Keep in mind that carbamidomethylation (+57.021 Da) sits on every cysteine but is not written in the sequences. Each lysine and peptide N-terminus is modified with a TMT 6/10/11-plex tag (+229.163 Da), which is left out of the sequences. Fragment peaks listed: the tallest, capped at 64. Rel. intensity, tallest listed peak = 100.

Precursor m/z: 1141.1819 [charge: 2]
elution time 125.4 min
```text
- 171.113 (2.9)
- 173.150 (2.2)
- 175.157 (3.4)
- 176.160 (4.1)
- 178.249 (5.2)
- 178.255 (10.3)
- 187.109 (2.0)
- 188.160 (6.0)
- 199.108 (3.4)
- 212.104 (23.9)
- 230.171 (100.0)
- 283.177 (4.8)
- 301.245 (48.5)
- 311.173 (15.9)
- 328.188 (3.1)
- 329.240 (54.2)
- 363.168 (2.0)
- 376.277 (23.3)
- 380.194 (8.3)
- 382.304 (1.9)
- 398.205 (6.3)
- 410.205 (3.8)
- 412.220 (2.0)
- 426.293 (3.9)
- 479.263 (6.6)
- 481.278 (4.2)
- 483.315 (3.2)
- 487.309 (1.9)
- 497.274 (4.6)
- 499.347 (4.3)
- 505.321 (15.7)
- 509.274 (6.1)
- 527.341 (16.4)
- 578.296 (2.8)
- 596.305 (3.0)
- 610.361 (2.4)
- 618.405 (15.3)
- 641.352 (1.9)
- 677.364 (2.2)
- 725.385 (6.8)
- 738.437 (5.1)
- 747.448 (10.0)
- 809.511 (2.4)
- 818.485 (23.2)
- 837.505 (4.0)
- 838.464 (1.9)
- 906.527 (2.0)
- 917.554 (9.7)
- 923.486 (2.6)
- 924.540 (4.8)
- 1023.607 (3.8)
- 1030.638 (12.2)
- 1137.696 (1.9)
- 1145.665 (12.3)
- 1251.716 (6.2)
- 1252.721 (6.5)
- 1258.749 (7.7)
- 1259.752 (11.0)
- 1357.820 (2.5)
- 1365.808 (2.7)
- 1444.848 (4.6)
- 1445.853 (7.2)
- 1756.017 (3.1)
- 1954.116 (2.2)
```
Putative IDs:
#1 VPTPNVSVIDLVAEIEK (prob. 0.99)
Modified residues: only the fixed ones; Monoisotopic mass: 2280.3346 Da; Matched intensity: 85%; Cleavages seen: 15 of 16; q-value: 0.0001; Organism: Desulfitobacterium hafniense; Observed mass: 2280.349 Da; Order taken from the database: P4-N5
Peaks accounted for: 171.113 -> internal-VA, 187.109 -> internal-VS, 199.108 -> internal-PT, 212.104 -> internal-PN, 230.171 -> intact tag, 301.245 -> a1, 311.173 -> internal-PNV, 328.188 -> internal-VID, 329.240 -> b1, 376.277 -> y1, 398.205 -> internal-PNVS, 410.205 -> internal-PTPN, 412.220 -> internal-TPNV, 426.293 -> b2, 487.309 -> y2-18, 497.274 -> internal-PNVSV, 499.347 -> a3, 505.321 -> y2, 509.274 -> internal-PTPNV, 527.341 -> b3, 596.305 -> internal-PTPNVS, 610.361 -> internal-PNVSVI, 618.405 -> y3, 738.437 -> b5, 747.448 -> y4, 809.511 -> a6, 818.485 -> y5, 837.505 -> b6, 906.527 -> b7-18, 917.554 -> y6, 924.540 -> b7, 1023.607 -> b8, 1030.638 -> y7, 1145.665 -> y8, 1251.716 -> b10, 1252.721 -> b10 13C, 1258.749 -> y9, 1259.752 -> y9 13C, 1357.820 -> y10, 1444.848 -> y11, 1445.853 -> b12-18

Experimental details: The sample originates from Desulfitobacterium hafniense DCB-2. The sample: strain: DCB-2; material: cells; extract: OFF-Gel peptide fraction; fraction: 01. For digestion, trypsin was used. Which instrument and fragmentation? Orbitrap Fusion Lumos and HCD.